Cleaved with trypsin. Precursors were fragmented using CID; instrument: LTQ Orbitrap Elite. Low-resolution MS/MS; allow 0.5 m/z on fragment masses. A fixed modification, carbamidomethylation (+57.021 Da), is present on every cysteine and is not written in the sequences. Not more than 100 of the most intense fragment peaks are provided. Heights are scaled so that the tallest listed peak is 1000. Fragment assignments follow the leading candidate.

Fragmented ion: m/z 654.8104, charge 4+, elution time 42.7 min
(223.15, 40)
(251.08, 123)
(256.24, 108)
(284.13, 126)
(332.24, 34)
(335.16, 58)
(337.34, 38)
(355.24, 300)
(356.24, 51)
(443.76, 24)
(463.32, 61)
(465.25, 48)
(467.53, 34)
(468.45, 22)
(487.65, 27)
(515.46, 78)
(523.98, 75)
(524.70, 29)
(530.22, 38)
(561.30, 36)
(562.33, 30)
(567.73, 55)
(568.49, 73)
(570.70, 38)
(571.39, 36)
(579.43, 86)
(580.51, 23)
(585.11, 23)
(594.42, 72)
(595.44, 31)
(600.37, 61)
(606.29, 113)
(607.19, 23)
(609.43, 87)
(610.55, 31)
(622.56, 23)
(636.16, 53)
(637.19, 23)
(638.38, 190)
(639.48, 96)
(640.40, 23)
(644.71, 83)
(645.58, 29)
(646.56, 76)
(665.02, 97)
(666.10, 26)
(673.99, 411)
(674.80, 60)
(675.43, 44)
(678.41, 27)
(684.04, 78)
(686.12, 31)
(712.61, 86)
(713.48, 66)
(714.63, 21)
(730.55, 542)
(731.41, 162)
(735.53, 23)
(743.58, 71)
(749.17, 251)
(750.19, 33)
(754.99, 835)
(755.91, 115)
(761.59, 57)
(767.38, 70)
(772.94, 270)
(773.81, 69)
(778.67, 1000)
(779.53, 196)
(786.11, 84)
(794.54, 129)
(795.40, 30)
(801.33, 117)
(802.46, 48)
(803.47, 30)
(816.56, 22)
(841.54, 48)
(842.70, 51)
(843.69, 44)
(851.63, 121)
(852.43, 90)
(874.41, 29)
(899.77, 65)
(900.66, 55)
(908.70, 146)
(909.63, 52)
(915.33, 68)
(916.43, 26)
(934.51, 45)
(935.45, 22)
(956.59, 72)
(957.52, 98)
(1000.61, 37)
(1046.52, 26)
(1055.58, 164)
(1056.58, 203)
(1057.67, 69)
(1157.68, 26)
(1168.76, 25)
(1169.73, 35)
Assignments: y(19)^3 778.67 | y(18)^3 754.99 | y(11)^2 730.55 | y(10)^2 673.99 | b(3) 355.24 | b(6) 638.38 | y(14)^2 908.70 | y(12)^2 794.54 | b(2) 284.13 | y(13)^2 851.63 | b(7) 801.33 | y(14)^3 606.29 | a(2) 256.24 | b(6) isotope 639.48 | y(9)^2 609.43 | b(10)^2 579.43 | y(2) 335.16 | b(3) isotope 356.24 | b(7) isotope 802.46 | y(4) 561.30
Peptide call: K(ac)LAPDAYNNQIEYEHRAPECR - 98%
Mods: acetylation on K1
Precursor mass error: -2.4 ppm
Cleavages seen: 11 of 20
From protein: Methylcytosine dioxygenase TET2 (TET2, Q6N021)
Residues: 1339-1359
Neutral mass: 2615.212 Da